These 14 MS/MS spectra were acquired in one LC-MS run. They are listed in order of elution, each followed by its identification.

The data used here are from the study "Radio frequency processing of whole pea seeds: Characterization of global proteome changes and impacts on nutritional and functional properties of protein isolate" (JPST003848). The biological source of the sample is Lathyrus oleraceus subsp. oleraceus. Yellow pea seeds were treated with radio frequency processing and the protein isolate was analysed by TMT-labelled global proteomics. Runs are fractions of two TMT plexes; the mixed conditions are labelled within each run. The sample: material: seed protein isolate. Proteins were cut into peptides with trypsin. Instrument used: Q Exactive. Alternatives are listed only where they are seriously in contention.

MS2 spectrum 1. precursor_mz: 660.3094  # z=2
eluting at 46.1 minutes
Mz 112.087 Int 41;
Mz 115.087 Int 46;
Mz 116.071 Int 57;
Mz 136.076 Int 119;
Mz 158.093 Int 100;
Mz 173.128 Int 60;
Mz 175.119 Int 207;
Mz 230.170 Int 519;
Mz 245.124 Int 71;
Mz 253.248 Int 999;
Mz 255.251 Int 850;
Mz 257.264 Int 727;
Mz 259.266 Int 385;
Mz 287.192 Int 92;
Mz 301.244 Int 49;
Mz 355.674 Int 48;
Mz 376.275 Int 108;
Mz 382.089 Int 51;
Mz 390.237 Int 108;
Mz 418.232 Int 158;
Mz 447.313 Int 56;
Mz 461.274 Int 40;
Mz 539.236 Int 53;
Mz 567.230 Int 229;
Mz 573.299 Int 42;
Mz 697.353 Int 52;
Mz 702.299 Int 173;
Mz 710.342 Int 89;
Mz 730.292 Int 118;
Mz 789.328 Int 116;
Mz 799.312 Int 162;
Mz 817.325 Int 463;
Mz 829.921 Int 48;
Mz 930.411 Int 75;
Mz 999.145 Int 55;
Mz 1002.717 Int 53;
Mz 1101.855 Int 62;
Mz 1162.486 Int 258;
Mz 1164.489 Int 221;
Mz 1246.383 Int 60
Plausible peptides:
1) [+229.1629]-GMC[+45.9877]YSLQSR - 0.90
Source protein: dihydroxy-acid dehydratase (KIW84_014941, A0A9D5BNY2)
Fragment assignments: {"112.087": "immonium R-NH3", "136.076": "immonium Y", "158.093": "y1-NH3", "175.119": "y1", "230.170": "tag ion", "245.124": "y2-NH3", "287.192": "b1", "390.237": "a2", "418.232": "b2", "539.236": "a3", "567.230": "b3", "573.299": "y5-NH3", "702.299": "a4", "730.292": "b4", "789.328": "a5", "799.312": "b5-H2O", "817.325": "b5", "930.411": "b6"}

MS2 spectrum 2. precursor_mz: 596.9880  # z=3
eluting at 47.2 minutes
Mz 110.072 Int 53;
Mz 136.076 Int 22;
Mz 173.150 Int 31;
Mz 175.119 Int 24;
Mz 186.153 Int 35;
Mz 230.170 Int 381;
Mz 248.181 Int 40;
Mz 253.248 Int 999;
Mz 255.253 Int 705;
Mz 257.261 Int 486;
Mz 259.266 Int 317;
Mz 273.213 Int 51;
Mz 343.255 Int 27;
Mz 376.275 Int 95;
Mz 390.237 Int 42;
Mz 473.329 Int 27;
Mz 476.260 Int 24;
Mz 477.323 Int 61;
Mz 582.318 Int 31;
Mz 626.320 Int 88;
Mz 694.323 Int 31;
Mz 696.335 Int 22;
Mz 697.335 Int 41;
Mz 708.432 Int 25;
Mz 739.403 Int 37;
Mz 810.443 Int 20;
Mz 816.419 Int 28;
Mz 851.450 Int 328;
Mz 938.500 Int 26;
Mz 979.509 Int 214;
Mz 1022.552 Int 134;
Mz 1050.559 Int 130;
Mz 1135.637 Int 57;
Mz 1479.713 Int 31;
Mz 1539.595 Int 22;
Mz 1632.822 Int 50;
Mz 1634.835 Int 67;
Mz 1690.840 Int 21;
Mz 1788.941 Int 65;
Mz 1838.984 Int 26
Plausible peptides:
1) [+229.1629]-C[+45.9877]K[+229.1629]DQAIC[+45.9877]TK[+229.1629] - 0.90
Source protein: Expansin-like A2 (KIW84_074091, A0A9D4ZY63)
Fragment assignments: {"230.170": "tag ion", "376.275": "y1", "477.323": "y2", "582.318": "b6++", "626.320": "y3", "708.432": "a2", "739.403": "y4", "810.443": "y5", "851.450": "b3", "938.500": "y6", "979.509": "b4", "1788.941": "p"}

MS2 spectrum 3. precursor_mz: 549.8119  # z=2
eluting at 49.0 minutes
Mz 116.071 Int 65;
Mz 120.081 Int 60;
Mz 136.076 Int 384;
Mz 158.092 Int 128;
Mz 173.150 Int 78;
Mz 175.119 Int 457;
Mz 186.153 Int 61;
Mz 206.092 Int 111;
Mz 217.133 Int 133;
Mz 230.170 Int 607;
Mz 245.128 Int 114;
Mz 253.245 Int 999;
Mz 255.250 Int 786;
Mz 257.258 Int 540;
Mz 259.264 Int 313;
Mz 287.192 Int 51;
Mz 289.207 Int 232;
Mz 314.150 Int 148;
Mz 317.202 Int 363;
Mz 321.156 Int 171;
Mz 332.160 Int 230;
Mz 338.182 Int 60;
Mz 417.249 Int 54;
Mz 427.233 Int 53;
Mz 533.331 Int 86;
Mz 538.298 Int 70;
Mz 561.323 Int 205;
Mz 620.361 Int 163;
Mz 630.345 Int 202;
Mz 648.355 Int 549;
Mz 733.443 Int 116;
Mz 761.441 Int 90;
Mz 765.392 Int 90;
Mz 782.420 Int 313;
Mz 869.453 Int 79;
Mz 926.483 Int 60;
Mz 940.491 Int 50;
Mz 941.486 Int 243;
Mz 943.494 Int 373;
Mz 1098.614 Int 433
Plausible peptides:
1) [+229.1629]-SPFSLYR - 0.99
Calculated mass: 1097.6072 Da
Fragment assignments: {"120.081": "immonium F", "136.076": "immonium Y", "158.092": "y1-NH3", "175.119": "y1", "230.170": "tag ion", "289.207": "a1", "314.150": "internal PFS-H2O", "317.202": "b1", "321.156": "y2-NH3", "332.160": "internal PFS", "338.182": "y2", "533.331": "a3", "538.298": "y4", "561.323": "b3", "620.361": "a4", "630.345": "b4-H2O", "648.355": "b4", "733.443": "a5", "761.441": "b5", "765.392": "y6-NH3", "782.420": "y6", "1098.614": "p"}

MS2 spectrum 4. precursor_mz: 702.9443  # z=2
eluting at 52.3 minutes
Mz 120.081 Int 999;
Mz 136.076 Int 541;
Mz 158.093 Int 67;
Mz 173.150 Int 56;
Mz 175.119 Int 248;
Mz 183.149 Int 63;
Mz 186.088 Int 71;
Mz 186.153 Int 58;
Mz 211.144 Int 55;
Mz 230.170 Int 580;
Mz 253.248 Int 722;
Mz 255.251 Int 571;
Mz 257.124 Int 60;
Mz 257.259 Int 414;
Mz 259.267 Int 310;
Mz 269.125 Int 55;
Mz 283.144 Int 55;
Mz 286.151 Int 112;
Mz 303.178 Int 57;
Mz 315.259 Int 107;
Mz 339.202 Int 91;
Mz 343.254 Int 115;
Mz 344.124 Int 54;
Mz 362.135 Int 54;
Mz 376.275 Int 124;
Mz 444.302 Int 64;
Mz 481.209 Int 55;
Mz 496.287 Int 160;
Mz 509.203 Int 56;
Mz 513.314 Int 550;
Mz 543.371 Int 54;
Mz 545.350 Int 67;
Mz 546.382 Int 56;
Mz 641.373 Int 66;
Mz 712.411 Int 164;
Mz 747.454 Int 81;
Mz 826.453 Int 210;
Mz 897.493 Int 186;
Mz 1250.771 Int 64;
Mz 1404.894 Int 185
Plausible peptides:
1) [+229.1629]-ITTLSNGLK[+229.1629] - 0.90
Calculated mass: 1403.8754 Da
Source protein: Complex III subunit II (KIW84_045995, A0A9D4XLW6)
Fragment assignments: {"230.170": "tag ion", "315.259": "a1", "343.254": "b1", "376.275": "y1", "444.302": "b2", "545.350": "b3", "546.382": "y3", "747.454": "y5"}

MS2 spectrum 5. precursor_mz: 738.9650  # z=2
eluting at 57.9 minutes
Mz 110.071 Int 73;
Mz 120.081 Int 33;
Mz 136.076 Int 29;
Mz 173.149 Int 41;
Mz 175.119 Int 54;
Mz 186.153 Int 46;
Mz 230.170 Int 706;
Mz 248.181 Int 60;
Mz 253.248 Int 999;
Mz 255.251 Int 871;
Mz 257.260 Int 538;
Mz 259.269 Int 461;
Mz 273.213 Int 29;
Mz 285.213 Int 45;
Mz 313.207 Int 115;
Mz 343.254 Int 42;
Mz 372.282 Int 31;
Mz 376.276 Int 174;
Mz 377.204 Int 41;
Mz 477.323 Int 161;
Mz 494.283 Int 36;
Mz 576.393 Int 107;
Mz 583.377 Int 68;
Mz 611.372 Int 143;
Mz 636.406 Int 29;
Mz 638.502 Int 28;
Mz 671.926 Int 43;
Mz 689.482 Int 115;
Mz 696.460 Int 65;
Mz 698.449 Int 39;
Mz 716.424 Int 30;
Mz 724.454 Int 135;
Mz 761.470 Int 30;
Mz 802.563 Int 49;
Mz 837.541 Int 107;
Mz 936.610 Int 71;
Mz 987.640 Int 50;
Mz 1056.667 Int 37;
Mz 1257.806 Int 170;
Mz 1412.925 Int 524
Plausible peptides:
1) [+229.1629]-M[+15.9949]LGQILVTK[+229.1629] - 0.90
Calculated mass: 1475.9151 Da
Fragment assignments: {"230.170": "tag ion", "376.276": "y1", "377.204": "b1", "477.323": "y2", "576.393": "y3", "611.372": "b4-CH4SO", "689.482": "y4", "724.454": "b5-CH4SO", "802.563": "y5", "837.541": "b6-CH4SO", "936.610": "b7-CH4SO", "987.640": "y7"}

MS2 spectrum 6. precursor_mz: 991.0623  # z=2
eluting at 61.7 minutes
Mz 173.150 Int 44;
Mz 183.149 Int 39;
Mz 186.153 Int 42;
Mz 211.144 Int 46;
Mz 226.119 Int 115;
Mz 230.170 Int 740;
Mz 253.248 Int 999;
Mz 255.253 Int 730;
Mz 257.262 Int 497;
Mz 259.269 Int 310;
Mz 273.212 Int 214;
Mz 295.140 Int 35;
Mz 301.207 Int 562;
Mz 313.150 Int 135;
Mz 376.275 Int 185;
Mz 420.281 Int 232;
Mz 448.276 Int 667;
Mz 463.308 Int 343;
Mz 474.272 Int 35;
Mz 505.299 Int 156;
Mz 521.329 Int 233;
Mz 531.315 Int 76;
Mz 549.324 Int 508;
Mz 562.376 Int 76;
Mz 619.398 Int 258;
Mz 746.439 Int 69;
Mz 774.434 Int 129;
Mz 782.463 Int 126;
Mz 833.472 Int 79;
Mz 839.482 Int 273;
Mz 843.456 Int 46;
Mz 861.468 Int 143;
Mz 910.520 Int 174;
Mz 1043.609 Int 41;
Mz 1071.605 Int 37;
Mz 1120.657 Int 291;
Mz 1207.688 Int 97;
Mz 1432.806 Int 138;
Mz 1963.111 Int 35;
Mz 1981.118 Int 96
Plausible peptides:
1) [+229.1629]-AFTPQSPLAGYGVSK[+229.1629] - 0.99
Calculated mass: 1980.1086 Da
Source protein: Enoyl reductase (ER) domain-containing protein (KIW84_046206, A0A9D4XLA9)
Fragment assignments: {"183.149": "internal PL-CO", "211.144": "internal PL", "226.119": "internal PQ", "230.170": "tag ion", "273.212": "a1", "295.140": "internal PQS-H2O", "301.207": "b1", "313.150": "internal PQS", "376.275": "y1", "420.281": "a2", "448.276": "b2", "463.308": "y2", "521.329": "a3", "531.315": "b3-H2O", "549.324": "b3", "562.376": "y3", "619.398": "y4", "746.439": "a5", "774.434": "b5", "782.463": "y5", "833.472": "a6", "839.482": "y6", "843.456": "b6-H2O", "861.468": "b6", "910.520": "y7", "1043.609": "a8", "1071.605": "b8", "1120.657": "y9", "1207.688": "y10", "1432.806": "y12", "1981.118": "p"}

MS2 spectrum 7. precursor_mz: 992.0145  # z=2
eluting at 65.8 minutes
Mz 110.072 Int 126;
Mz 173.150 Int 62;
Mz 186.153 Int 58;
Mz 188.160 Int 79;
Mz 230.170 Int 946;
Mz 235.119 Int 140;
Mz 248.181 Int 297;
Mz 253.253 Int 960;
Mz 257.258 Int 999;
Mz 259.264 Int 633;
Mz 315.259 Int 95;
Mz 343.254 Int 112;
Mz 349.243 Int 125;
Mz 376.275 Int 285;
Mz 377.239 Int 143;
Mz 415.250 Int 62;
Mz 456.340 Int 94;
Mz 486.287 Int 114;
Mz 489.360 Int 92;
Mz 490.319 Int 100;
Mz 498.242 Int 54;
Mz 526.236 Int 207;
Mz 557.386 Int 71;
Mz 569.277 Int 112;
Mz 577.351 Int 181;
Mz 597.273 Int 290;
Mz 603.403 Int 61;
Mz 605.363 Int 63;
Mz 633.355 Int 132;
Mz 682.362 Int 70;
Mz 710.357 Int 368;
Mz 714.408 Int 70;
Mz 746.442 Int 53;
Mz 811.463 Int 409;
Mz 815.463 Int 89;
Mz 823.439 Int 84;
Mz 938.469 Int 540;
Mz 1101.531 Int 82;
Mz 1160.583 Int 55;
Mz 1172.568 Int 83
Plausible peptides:
1) [+229.1629]-FC[+45.9877]ALIDYAPHSNK[+229.1629] - 0.90
Fragment assignments: {"110.072": "immonium H", "230.170": "tag ion", "349.243": "a1", "376.275": "y1", "377.239": "b1", "490.319": "y2", "498.242": "a2", "526.236": "b2", "569.277": "a3", "577.351": "y3", "597.273": "b3", "682.362": "a4", "710.357": "b4", "714.408": "y4", "811.463": "y5", "823.439": "b5", "938.469": "b6", "1101.531": "b7", "1160.583": "y8", "1172.568": "b8"}

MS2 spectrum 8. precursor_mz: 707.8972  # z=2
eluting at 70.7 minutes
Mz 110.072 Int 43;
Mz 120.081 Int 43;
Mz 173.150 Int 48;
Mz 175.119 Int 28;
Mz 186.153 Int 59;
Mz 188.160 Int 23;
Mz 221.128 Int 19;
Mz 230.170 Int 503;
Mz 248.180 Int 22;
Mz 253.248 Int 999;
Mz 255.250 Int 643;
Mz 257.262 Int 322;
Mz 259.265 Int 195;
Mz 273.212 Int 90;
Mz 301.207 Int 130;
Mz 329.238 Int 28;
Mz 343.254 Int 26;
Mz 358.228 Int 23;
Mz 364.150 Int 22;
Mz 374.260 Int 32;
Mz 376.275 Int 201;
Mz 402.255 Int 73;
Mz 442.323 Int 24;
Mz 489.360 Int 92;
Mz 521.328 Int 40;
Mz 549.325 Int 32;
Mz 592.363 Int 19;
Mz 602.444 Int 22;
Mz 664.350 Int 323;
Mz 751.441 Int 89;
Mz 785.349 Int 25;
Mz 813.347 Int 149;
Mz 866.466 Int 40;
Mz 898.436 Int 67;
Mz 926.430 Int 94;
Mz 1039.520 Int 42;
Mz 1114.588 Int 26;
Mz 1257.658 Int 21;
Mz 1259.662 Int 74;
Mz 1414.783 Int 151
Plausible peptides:
1) [+229.1629]-ATFDC[+45.9877]LLK[+229.1629] - 0.90
Fragment assignments: {"120.081": "immonium F", "230.170": "tag ion", "273.212": "a1", "301.207": "b1", "364.150": "internal TFD", "374.260": "a2", "376.275": "y1", "402.255": "b2", "489.360": "y2", "521.328": "a3", "549.325": "b3", "602.444": "y3", "664.350": "b4", "751.441": "y4", "785.349": "a5", "813.347": "b5", "866.466": "y5", "898.436": "a6", "926.430": "b6", "1039.520": "b7", "1114.588": "y7", "1414.783": "p"}

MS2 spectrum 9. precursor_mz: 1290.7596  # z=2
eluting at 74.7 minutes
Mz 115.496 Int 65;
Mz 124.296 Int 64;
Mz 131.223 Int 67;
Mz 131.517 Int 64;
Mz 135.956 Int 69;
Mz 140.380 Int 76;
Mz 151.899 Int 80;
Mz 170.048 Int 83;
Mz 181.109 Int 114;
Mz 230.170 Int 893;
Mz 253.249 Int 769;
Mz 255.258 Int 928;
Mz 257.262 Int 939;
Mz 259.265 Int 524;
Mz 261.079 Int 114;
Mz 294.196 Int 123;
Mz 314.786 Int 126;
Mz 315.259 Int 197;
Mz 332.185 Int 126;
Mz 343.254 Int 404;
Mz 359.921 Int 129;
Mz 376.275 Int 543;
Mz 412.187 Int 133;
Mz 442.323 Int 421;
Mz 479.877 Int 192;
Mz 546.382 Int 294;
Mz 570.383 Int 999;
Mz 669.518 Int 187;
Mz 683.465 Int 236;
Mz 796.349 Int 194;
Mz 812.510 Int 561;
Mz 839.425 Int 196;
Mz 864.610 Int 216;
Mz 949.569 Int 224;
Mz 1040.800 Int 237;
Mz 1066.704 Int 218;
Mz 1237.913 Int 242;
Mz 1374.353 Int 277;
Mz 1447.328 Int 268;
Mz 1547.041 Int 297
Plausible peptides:
1) [+229.1629]-LVQIEHALTAVGSGQTSLGIK[+229.1629] - 0.90
Calculated mass: 2579.5052 Da
Source protein: Proteasome subunit alpha type (KIW84_010262, A0A9D4YJD4)
Fragment assignments: {"230.170": "tag ion", "315.259": "a1", "343.254": "b1", "376.275": "y1", "442.323": "b2", "546.382": "y3", "570.383": "b3", "683.465": "b4", "812.510": "b5", "949.569": "b6"}

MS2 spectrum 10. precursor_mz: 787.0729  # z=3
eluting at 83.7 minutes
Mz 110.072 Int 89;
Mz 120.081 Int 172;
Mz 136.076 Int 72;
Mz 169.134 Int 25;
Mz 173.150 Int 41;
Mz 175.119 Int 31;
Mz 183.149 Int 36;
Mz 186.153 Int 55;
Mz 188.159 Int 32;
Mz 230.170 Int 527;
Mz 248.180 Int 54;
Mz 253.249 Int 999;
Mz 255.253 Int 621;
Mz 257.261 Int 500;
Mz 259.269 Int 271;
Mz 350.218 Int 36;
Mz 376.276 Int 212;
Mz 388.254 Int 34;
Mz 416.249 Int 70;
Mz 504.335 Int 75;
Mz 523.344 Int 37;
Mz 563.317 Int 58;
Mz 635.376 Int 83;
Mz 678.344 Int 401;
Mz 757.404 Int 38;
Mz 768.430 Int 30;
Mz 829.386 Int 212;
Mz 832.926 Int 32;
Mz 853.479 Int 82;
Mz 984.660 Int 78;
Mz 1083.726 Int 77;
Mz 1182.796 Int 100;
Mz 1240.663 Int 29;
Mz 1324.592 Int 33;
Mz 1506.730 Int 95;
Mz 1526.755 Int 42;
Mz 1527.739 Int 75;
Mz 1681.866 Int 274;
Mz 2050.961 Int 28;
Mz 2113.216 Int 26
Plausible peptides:
1) [+229.1629]-WFDPLRESMDAFMQK[+229.1629] - 0.99
Calculated mass: 2358.1906 Da
Fragment assignments: {"120.081": "immonium F", "230.170": "tag ion", "376.276": "y1", "388.254": "a1", "416.249": "b1", "504.335": "y2", "563.317": "b2", "635.376": "y3", "678.344": "b3", "832.926": "y12-NH3++", "853.479": "y5", "1506.730": "b10", "1681.866": "y12"}

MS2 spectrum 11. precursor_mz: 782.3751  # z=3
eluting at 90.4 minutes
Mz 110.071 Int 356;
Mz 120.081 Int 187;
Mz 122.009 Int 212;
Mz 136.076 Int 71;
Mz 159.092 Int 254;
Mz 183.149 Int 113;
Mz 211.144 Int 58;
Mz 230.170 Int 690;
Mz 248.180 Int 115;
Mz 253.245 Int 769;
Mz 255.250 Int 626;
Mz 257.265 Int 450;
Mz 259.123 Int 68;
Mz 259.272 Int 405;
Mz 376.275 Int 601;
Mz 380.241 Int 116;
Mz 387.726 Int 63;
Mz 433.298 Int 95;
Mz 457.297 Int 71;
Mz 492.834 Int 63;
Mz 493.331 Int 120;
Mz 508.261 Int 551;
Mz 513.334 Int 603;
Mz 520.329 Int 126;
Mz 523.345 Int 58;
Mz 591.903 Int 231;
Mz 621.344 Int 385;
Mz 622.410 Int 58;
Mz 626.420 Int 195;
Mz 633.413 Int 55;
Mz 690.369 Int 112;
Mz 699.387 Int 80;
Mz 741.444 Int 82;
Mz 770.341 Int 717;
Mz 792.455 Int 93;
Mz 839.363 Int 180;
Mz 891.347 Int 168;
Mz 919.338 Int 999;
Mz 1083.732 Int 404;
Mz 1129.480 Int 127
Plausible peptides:
1) [+229.1629]-YDIC[+45.9877]C[+45.9877]PIMSAWDLHK[+229.1629] - 0.90
Source protein: Proline iminopeptidase (KIW84_015630, A0A9D5H0P7)
Fragment assignments: {"110.071": "immonium H", "136.076": "immonium Y", "159.092": "immonium W", "183.149": "internal PI-CO", "211.144": "internal PI", "230.170": "tag ion", "376.275": "y1", "508.261": "b2", "513.334": "y2", "621.344": "b3", "626.420": "y3", "741.444": "y4", "770.341": "b4", "891.347": "a5", "919.338": "b5", "1129.480": "b7"}

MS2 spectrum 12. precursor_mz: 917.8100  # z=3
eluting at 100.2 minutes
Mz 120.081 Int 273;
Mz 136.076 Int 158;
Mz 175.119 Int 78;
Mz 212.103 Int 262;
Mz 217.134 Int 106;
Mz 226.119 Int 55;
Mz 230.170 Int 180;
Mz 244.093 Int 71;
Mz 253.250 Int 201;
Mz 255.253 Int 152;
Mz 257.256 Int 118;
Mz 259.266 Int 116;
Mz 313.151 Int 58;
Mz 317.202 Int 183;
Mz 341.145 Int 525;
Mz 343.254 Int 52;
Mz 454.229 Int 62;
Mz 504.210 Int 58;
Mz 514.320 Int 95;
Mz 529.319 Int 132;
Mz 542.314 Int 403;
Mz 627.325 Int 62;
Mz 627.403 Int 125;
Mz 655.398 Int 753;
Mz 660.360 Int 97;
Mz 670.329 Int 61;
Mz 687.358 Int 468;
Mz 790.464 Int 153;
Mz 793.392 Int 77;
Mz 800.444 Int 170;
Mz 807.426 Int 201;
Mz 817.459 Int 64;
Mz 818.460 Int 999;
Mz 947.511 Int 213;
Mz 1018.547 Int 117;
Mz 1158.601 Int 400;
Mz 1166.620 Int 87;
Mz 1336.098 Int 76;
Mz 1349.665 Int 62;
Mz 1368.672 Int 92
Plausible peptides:
1) [+229.1629]-SPGALYPNEIISDFAFLPFGGGPR - 0.90
Calculated mass: 2750.4271 Da
Fragment assignments: {"120.081": "immonium F", "136.076": "immonium Y", "175.119": "y1", "212.103": "internal PN", "226.119": "internal PGA", "230.170": "tag ion", "244.093": "internal NE", "317.202": "b1", "341.145": "internal PNE", "454.229": "internal PNEI", "504.210": "internal YPNE", "514.320": "a4", "542.314": "b4", "627.403": "a5", "655.398": "b5", "670.329": "y7-NH3", "687.358": "y7", "790.464": "a6", "800.444": "y8", "818.460": "b6", "947.511": "y9", "1018.547": "y10", "1158.601": "b9", "1349.665": "y13-H2O"}

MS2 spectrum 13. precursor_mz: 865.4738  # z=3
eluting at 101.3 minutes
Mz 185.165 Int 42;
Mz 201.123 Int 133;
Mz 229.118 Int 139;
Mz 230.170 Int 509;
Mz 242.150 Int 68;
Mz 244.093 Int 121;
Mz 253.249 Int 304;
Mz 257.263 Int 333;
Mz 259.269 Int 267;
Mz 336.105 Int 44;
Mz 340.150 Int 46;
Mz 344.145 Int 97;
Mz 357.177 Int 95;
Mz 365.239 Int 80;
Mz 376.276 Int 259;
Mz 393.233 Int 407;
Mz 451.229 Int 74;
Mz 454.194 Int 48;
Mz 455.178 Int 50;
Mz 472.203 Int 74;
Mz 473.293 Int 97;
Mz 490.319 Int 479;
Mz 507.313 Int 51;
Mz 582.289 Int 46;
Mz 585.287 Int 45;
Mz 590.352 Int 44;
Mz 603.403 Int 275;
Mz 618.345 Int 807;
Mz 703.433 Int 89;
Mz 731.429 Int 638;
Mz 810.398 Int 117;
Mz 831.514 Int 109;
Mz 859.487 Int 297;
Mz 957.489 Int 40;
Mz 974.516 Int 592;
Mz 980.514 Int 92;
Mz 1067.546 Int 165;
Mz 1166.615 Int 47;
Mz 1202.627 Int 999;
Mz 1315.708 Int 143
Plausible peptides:
1) [+229.1629]-YPQLQDLDILVSC[+45.9877]VEINK[+229.1629] - 0.90
Fragment assignments: {"201.123": "internal DL-CO", "229.118": "internal DL", "230.170": "tag ion", "242.150": "internal QL", "244.093": "internal QD", "336.105": "internal VSC[+45.9877]", "344.145": "internal DLD", "357.177": "internal LQD", "365.239": "a1", "376.276": "y1", "393.233": "b1", "472.203": "internal QDLD", "473.293": "y2-NH3", "490.319": "y2", "582.289": "internal PQLQD", "590.352": "a3", "603.403": "y3", "618.345": "b3", "703.433": "a4", "731.429": "b4", "831.514": "y5", "859.487": "b5", "957.489": "b6-NH3", "974.516": "b6", "980.514": "y6", "1067.546": "y7", "1166.615": "y8", "1202.627": "b8", "1315.708": "b9"}

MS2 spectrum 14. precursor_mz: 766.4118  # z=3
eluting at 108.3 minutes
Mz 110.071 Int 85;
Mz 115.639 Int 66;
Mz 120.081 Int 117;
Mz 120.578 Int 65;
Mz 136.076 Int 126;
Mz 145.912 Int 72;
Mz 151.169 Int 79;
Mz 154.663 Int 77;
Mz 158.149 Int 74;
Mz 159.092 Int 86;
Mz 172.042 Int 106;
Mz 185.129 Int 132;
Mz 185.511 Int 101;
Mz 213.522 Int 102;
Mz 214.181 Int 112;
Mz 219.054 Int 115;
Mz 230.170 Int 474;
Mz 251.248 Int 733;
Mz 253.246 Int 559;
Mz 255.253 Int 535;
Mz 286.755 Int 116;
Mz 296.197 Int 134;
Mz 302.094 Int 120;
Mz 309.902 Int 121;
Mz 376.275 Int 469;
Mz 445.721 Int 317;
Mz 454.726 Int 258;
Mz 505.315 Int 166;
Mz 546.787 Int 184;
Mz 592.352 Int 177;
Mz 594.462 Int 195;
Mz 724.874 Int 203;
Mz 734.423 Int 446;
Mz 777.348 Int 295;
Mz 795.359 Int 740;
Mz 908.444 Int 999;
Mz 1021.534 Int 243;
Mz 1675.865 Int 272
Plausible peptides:
1) [+229.1629]-SELC[+45.9877]SLIAELASAAASEK[+229.1629] - 0.90
Source protein: Uncharacterized protein (KIW84_076910, A0A9D5A2Z1)
Fragment assignments: {"230.170": "tag ion", "376.275": "y1", "505.315": "y2", "592.352": "y3", "734.423": "y5", "777.348": "b5-H2O", "795.359": "b5", "908.444": "b6", "1021.534": "b7"}